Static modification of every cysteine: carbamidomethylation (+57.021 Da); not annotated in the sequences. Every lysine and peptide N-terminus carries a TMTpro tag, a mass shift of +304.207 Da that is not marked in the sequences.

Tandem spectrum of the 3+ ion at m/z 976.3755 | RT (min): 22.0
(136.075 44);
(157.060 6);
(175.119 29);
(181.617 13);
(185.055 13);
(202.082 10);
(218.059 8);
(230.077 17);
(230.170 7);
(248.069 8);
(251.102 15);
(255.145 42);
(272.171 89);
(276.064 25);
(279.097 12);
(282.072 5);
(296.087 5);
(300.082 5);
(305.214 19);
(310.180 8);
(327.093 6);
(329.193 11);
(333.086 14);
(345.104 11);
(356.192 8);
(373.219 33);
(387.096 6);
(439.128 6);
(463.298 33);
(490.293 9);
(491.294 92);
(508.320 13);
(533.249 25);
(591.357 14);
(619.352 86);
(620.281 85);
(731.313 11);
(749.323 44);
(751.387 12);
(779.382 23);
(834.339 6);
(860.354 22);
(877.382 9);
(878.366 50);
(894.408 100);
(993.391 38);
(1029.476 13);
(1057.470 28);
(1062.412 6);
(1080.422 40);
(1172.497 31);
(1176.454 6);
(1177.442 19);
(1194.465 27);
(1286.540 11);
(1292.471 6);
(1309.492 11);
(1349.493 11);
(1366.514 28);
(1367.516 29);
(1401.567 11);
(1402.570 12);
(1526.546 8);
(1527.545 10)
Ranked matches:
#1 WQCDYDNDCGDNSDEESCTPR 99%
Mass error: +0.3 ppm; Explained intensity: 92%; Cleavages seen: 20 of 20; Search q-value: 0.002; Source protein: Prolow-density lipoprotein receptor-related protein 1 (LRP1, Q07954); Organism: Homo sapiens; Precursor neutral mass: 2926.105 Da; Order taken from the database: none
Marked peaks:
(136.075 44) "imm Y";
(157.060 6) "?";
(175.119 29) "y1";
(181.617 13) "?";
(185.055 13) "?";
(202.082 10) "internal NS";
(218.059 8) "internal CG";
(230.077 17) "internal DN";
(230.170 7) "?";
(248.069 8) "internal SC";
(251.102 15) "internal DY-CO";
(255.145 42) "y2-NH3";
(272.171 89) "y2";
(276.064 25) "internal CD";
(279.097 12) "internal DY";
(282.072 5) "?";
(296.087 5) "?";
(300.082 5) "?";
(305.214 19) "cleaved tag";
(310.180 8) "?";
(327.093 6) "?";
(329.193 11) "?";
(333.086 14) "internal DCG";
(345.104 11) "internal DND";
(356.192 8) "y3-NH3";
(373.219 33) "y3";
(387.096 6) "?";
(439.128 6) "internal CDY";
(463.298 33) "a1";
(490.293 9) "?";
(491.294 92) "b1";
(508.320 13) "?";
(533.249 25) "y4";
(591.357 14) "a2";
(619.352 86) "b2";
(620.281 85) "y5";
(731.313 11) "y6-H2O";
(749.323 44) "y6";
(751.387 12) "a3";
(779.382 23) "b3";
(834.339 6) "?";
(860.354 22) "y7-H2O";
(877.382 9) "b4-NH3";
(878.366 50) "y7";
(894.408 100) "b4";
(993.391 38) "y8";
(1029.476 13) "a5";
(1057.470 28) "b5";
(1062.412 6) "y9-H2O";
(1080.422 40) "y9";
(1172.497 31) "b6";
(1176.454 6) "y10-H2O";
(1177.442 19) "y10-NH3";
(1194.465 27) "y10";
(1286.540 11) "b7";
(1292.471 6) "y11-NH3";
(1309.492 11) "y11";
(1349.493 11) "y12-NH3";
(1366.514 28) "y12";
(1367.516 29) "y12 iso1";
(1401.567 11) "b8";
(1402.570 12) "b8 iso1";
(1526.546 8) "y13";
(1527.545 10) "y13 iso1"

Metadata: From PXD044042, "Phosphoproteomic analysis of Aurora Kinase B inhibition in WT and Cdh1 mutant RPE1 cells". Source species: Homo sapiens. Conditions of this sample: strain: RPE1; material: cells; tmt mix: wild type and Cdh1 mutant, barasertib and untreated. Proteolysis: trypsin. Mass spectrometer: Orbitrap Eclipse. Fragmentation method: HCD.